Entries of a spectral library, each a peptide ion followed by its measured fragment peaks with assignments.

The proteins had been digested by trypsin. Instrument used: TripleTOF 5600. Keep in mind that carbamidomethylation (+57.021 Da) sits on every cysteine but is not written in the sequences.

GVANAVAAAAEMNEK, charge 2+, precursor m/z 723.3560
129.105 : 44 (a2), 157.098 : 33 (b2)
183.114 : 36, 186.092 : 47
201.096 : 22, 211.149 : 33
228.135 : 36 (b3), 257.126 : 51 (int ANA)
258.149 : 29 (y2-H2O), 276.167 : 33
285.154 : 76, 297.159 : 76
311.171 : 82, 325.163 : 44
356.198 : 36 (int VANA), 368.193 : 69
390.202 : 97 (y3), 396.188 : 153 (b5-NH3)
413.215 : 96 (b5), 467.256 : 40
468.254 : 36, 495.252 : 116 (b6-NH3)
496.244 : 33, 504.221 : 33 (y4-NH3)
512.291 : 78 (b6), 521.240 : 62 (y4)
566.287 : 107 (b7-NH3), 637.337 : 36 (b8-NH3)
650.287 : 121 (y5), 715.345 : 17
721.324 : 182 (y6), 788.344 : 18
792.349 : 249 (y7), 796.437 : 18 (b10)
816.996 : 29, 863.389 : 411 (y8)
887.403 : 11, 916.420 : 25 (y9-H2O)
925.468 : 11 (b11), 926.493 : 15
934.421 : 999 (y9), 1033.443 : 22
1033.507 : 135 (y10), 1034.471 : 144
1034.536 : 117, 1044.643 : 11
1104.506 : 91, 1105.527 : 16
1218.595 : 11 (y12), 1219.558 : 47
1290.582 : 29
Estimated probability: 99%